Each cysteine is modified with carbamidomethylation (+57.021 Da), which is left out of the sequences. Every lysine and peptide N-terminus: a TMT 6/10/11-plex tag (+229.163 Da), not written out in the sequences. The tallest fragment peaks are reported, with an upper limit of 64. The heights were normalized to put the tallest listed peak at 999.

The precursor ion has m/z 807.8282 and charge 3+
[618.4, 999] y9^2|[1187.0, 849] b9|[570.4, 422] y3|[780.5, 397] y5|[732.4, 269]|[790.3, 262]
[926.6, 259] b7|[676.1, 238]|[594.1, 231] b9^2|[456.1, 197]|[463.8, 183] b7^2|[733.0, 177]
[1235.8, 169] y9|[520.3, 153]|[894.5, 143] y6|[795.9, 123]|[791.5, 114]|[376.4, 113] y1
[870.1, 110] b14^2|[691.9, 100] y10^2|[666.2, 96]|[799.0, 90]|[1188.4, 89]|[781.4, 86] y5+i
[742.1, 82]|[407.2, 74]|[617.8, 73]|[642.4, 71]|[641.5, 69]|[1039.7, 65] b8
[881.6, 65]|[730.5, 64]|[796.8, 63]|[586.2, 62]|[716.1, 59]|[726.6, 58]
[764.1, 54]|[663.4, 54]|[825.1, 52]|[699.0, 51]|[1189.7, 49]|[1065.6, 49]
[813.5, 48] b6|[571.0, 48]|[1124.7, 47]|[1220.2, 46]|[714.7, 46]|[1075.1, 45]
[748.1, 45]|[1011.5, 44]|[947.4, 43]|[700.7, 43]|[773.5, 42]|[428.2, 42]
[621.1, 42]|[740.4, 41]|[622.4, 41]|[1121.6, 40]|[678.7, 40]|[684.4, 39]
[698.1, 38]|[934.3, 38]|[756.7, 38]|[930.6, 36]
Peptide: LAAQSLILFPPFNPLPPK
Chance of being right: 0.99
Error: +1.1 ppm
Matched intensity: 53%
Cleavages seen: 9 of 17
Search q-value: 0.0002
Protein's organism: Paratrimastix pyriformis
Measured neutral mass: 2420.463 Da
Order not shown by the fragments: L1-L6, P10-F12

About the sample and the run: The biological material was derived from Paratrimastix pyriformis. Recorded for this sample: material: cells; tmt channels: differential centrifugation subcellular fractions (LOPIT). The proteins underwent trypsin digestion. Spectra were recorded on Orbitrap Fusion using CID fragmentation. Expect fragment mass errors of up to 0.5 m/z.